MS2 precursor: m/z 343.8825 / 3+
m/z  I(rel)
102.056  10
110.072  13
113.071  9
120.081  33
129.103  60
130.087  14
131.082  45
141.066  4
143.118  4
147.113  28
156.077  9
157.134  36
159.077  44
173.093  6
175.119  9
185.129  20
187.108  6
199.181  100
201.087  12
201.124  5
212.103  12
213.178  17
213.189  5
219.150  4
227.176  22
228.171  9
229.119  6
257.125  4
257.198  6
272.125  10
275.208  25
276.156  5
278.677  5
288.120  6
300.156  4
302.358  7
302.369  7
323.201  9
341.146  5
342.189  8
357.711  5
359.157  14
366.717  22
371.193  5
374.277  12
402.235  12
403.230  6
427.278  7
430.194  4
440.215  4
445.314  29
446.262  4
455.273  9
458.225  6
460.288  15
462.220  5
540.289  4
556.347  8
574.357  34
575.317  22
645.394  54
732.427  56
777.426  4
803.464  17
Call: LLASAEAVKK
Certainty: confident
Mods: none
Calculated mass: 1028.6230 Da
Explained intensity: 74%
Backbone bonds with an ion: 8 of 9
Neutral mass: 1028.626 Da
Cleavage: one end was not made by the enzyme
Residues the ladder does not order: none
Peak assignments: 199.181 a2, 129.103 y1-H2O, 732.427 y7, 645.394 y6, 131.082 internal AS-CO, 159.077 internal AS, 157.134 internal LA-CO, 574.357 y5, 445.314 y4, 147.113 y1, 275.208 y2, 366.717 y7++, 227.176 b2, 185.129 internal LA, 803.464 y8, 130.087 y1-NH3, 359.157 internal ASAE, 374.277 y3, 402.235 y8++, 201.087 internal AE, 272.125 internal AEA, 102.056 imm. E, 323.201 y6++, 228.171 internal VK, 556.347 y5-H2O, 288.120 internal SAE, 173.093 internal AE-CO, 257.198 y2-H2O, 357.711 y7-H2O++, 278.677 y5-H2O++, 371.193 internal AEAV, 141.066 internal AS-H2O, 300.156 internal EAV

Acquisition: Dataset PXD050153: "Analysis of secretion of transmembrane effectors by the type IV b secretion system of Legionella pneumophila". Biological source: Legionella pneumophila. The digestion used trypsin. Peptides were fragmented with HCD and the spectra were recorded on Q Exactive.